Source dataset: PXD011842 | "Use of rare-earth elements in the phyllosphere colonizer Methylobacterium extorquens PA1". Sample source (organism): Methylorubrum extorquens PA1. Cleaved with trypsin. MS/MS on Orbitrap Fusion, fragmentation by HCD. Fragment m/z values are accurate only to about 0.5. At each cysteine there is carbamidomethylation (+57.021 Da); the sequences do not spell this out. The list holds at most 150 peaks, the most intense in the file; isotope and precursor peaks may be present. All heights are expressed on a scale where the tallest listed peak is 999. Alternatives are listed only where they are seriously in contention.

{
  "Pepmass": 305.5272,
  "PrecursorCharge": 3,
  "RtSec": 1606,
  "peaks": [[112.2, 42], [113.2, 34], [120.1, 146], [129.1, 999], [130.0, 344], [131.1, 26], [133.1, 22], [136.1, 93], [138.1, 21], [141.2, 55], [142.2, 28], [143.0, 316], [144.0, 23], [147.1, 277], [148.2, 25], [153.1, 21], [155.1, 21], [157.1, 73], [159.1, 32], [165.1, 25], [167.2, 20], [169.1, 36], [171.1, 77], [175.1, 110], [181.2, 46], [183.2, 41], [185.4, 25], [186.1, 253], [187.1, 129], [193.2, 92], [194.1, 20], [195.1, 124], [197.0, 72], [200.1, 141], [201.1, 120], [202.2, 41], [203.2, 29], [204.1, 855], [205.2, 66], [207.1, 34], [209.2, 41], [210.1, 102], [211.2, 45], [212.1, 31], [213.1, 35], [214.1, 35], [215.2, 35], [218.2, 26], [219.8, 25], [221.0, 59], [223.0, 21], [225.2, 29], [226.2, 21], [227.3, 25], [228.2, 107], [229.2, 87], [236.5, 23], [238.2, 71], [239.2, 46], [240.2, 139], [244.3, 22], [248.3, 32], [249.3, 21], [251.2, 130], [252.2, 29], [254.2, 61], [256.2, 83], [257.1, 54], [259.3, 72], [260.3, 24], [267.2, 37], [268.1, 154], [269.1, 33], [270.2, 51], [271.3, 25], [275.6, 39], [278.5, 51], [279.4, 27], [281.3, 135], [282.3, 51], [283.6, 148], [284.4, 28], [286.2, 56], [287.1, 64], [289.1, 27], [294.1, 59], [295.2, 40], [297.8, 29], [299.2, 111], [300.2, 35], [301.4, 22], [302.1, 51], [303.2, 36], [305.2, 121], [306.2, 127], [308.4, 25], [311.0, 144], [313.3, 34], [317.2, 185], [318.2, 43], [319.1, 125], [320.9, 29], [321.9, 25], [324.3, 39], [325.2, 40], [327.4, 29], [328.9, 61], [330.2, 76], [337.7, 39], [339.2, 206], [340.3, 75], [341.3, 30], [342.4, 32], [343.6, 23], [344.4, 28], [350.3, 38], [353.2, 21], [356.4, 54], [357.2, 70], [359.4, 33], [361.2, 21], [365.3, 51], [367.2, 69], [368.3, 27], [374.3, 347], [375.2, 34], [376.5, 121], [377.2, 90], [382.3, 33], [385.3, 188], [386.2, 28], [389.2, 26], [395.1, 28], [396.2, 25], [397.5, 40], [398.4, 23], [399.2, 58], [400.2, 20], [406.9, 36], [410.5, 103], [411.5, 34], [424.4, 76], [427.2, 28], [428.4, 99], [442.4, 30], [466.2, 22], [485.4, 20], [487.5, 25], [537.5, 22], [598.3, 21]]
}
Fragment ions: 129.1 y1-H2O; 204.1 y2; 374.3 y4; 147.1 y1; 186.1 y2-H2O; 317.2 y3; 200.1 b2; 299.2 b3; 375.2 y4 M+1
Interpretation: AKVELGLGK
Confidence: 0.99
Modifications: none
Chemical formula: C41H75N11O12
Theoretical neutral mass: 913.5597 Da
Share of listed intensity explained: 28%
Cleavages seen: 6 of 8
Organism: Methylorubrum extorquens
Neutral mass: 913.560 Da